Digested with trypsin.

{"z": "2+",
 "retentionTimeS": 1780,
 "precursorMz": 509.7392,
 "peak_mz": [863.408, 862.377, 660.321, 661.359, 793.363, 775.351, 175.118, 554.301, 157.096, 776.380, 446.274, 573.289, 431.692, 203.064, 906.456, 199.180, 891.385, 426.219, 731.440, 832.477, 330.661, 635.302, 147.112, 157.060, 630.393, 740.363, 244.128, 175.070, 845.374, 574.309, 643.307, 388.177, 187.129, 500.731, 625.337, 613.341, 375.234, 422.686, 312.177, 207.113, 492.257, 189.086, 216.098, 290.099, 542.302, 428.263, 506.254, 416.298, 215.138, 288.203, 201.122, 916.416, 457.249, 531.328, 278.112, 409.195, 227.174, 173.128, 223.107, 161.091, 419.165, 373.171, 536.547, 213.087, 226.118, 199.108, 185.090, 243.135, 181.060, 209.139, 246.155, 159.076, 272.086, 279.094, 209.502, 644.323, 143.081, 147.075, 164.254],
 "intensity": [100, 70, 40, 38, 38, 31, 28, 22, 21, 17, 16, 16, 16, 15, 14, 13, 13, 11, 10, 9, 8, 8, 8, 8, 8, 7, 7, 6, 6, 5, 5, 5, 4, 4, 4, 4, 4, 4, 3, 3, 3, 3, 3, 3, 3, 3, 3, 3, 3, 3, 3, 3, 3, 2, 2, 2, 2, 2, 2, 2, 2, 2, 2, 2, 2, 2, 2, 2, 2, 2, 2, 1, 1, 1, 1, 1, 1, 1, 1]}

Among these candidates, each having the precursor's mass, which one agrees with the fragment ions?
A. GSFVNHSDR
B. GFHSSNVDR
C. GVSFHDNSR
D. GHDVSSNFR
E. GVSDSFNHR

Answer: E

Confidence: very strong, 99%
Fragment ions: 157.096 (b2), 175.118 (y1), 226.118 (b3-H2O), 244.128 (b3), 272.086 (int(SDS-H2O)), 290.099 (int(SDS)), 312.177 (y2), 330.661 (y5²⁺), 388.177 (y6²⁺), 409.195 (y3-NH3), 422.686 (b8²⁺), 426.219 (y3), 431.692 (y7²⁺), 500.731 (p-H2O²⁺), 573.289 (y4), 660.321 (y5), 775.351 (y6), 862.377 (y7)